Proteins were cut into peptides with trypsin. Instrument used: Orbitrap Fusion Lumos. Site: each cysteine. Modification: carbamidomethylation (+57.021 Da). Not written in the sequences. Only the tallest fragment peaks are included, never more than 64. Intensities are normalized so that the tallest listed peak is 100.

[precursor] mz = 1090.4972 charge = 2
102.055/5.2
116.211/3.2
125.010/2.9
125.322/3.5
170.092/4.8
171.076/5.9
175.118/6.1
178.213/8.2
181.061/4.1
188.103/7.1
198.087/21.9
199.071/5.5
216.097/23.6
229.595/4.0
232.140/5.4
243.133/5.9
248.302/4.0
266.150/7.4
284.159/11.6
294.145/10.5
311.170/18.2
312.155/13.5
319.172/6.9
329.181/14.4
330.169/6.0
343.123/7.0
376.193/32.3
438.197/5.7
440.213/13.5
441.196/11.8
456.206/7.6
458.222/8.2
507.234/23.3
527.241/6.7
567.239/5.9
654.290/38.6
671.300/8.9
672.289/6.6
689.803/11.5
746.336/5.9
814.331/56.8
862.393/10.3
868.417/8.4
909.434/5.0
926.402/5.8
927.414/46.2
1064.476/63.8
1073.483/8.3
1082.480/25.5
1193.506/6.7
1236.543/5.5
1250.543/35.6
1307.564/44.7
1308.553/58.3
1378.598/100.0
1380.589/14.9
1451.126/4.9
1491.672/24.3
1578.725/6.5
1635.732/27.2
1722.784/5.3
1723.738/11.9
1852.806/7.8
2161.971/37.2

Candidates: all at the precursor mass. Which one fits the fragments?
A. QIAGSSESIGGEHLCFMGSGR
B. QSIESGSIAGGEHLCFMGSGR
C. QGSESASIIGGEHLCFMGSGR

(B)
Matching b and y ions: 14 for A, 23 for B and 12 for C.

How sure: secure, 99%
Assignments: y1 (175.118) | y2 (232.140) | y3 (319.172) | y4 (376.193) | y5 (507.234) | y6 (654.290) | y7 (814.331) | y8 (927.414) | y9 (1064.476) | y10 (1193.506) | y11 (1250.543) | y12 (1307.564) | y13 (1378.598) | y13++ (689.803) | y14 (1491.672) | y14++ (746.336) | y15 (1578.725) | y16 (1635.732) | y17 (1722.784) | y18++ (926.402) | b2 (216.097) | b3 (329.181) | b4 (458.222) | b2-H2O (198.087) | b2-NH3 (199.071) | b3-H2O (311.170) | b3-NH3 (312.155) | b4-H2O (440.213) | b4-NH3 (441.196) | b5-H2O (527.241) | b7-H2O (671.300) | b7-NH3 (672.289) | b13-NH3 (1236.543) | a2 (188.103) | int. IE (243.133) | E immonium (102.055)